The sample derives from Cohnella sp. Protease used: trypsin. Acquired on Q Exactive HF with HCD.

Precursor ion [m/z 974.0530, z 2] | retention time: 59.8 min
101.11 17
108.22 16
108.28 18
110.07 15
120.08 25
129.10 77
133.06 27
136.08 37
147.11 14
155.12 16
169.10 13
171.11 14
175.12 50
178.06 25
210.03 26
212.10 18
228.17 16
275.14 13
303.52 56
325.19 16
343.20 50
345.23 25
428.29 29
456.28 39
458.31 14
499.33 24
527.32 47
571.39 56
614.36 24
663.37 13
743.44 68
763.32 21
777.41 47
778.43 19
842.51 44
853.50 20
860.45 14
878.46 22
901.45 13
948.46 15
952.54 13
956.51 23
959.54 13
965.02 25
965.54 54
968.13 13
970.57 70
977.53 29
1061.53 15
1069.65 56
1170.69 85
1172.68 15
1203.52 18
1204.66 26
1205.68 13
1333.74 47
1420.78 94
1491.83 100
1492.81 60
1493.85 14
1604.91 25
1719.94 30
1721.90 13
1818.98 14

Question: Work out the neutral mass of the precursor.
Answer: 1946.091 Da, the result of (m/z minus 1.00728) times 2.

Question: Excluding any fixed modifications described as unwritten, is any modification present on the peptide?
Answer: Negative.

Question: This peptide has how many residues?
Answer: The peptide has 18 residues.

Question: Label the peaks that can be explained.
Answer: [(175.12, "y1 +R"), (345.23, "y3 +GL"), (458.31, "y4 +I"), (571.39, "y5 +L"), (743.44, "y7 +GD"), (842.51, "y8 +V"), (970.57, "y9 +Q"), (1069.65, "y10 +V"), (1170.69, "y11 +T"), (1333.74, "y12 +Y"), (1420.78, "y13 +S"), (1491.83, "y14 +A"), (1604.91, "y15 +I"), (1719.94, "y16 +D"), (1818.98, "y17 +V"), (228.17, "b2 +KV"), (343.20, "b3 +D"), (456.28, "b4 +I"), (527.32, "b5 +A"), (614.36, "b6 +S"), (777.41, "b7 +Y"), (878.46, "b8 +T"), (977.53, "b9 +V"), (1204.66, "b11 +QV"), (325.19, "b3-18"), (860.45, "b8-18"), (959.54, "b9-18"), (101.11, "a1"), (428.29, "a4"), (499.33, "a5"), (965.54, "precursor-17^2+"), (171.11, "int(IG)"), (136.08, "imm. Y")]

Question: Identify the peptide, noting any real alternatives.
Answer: KVDIASYTVQVGDLIGLR
Match probability: 0.99

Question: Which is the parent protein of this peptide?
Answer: Small ribosomal subunit protein uS4 (rpsD, A0ABT6TJJ8, Cohnella hashimotonis), residues 124 to 141.

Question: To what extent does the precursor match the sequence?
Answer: The theoretical m/z is 974.0491, which gives an error of +4.0 ppm.

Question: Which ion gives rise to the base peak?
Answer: The signal at m/z 1491.83 corresponds to y14, namely the last 14 residues (ASYTVQVGDLIGLR), charge 1+.